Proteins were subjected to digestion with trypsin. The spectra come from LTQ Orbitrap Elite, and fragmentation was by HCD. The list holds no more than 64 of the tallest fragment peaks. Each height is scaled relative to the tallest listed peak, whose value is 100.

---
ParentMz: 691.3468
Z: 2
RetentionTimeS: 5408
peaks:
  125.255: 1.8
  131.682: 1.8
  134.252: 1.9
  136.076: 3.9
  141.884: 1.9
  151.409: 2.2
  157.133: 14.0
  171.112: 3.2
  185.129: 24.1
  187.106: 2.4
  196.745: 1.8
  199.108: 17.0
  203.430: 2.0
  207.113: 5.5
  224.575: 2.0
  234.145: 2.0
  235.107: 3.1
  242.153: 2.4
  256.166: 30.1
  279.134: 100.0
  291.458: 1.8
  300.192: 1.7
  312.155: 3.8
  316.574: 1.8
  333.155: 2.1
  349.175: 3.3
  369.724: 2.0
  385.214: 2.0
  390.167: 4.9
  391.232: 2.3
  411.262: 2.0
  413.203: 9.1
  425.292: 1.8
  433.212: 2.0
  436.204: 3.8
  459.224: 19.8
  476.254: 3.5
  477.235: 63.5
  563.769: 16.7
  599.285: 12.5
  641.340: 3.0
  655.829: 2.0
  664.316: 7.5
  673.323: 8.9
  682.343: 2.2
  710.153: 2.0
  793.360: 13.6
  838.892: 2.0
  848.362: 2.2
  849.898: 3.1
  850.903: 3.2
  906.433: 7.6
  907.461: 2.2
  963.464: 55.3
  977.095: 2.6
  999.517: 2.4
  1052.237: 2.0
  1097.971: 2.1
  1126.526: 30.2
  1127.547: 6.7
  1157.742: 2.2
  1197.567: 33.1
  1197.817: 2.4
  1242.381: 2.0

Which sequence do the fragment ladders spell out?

The uncharged mass of the precursor at m/z 691.3468 (2+) is 1380.679 Da.

The y-ion series, read from the C-terminus, with a start of 19.018 (water plus a proton):
y2 234.145: +215.127 = a gap that fits K + S (order open)
y3 349.175: +115.030 = D
y4 436.204: +87.029 = S
y ion 664.316: +228.112 = a gap that fits D + L/I, or E + V, or M + P (order open)
y ion 793.360: +129.044 = E
y ion 963.464: +170.104 = a gap that fits A + V, or G + L/I (order open)
y ion 1126.526: +163.062 = Y
y ion 1197.567: +71.041 = A
Subtracting the last y ion from MH+: 184.12 = a gap that fits A + L/I (order open)

b series, N-terminal end first, starting from the mass of a proton (1.007):
b2 185.129: +184.122 = a gap that fits A + L/I (order open)
b3 256.166: +71.037 = A
b5 476.254: +220.088 = a gap that fits G + Y (order open)

Across the two ladders, b 476.254 to the complement of y 963.464: 57.02 = G
Across the two ladders, b 476.254 to the complement of y 793.360: 113.08 = L/I

From these steps alone: [184.122]AYGLE[228.112]SD[215.127]. L is written for L/I.

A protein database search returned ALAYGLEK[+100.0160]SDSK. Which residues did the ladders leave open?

184.122 = AL (calculated 184.121)
228.112 = K[+100.0160] (calculated 228.111)
215.127 = SK (calculated 215.127)
The peptide's calculated mass is 1380.677 Da.

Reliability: probable, 90%
Peak assignments:
y(2) +SK	234.15
y(3) +D	349.18
y(4) +S	436.20
y(5) +K[+100.0160]	664.32
y(6) +E	793.36
y(8) +GL	963.46
y(9) +Y	1126.53
y(9)++	563.77
y(10) +A	1197.57
y(10)++	599.29
y(11)++ +L	655.83
b(2) +AL	185.13
b(3) +A	256.17
b(5) +YG	476.25
a(2)	157.13
precursor-H2O++	682.34
internal GL	171.11
internal AY-CO	207.11
internal AY	235.11
Y immonium	136.08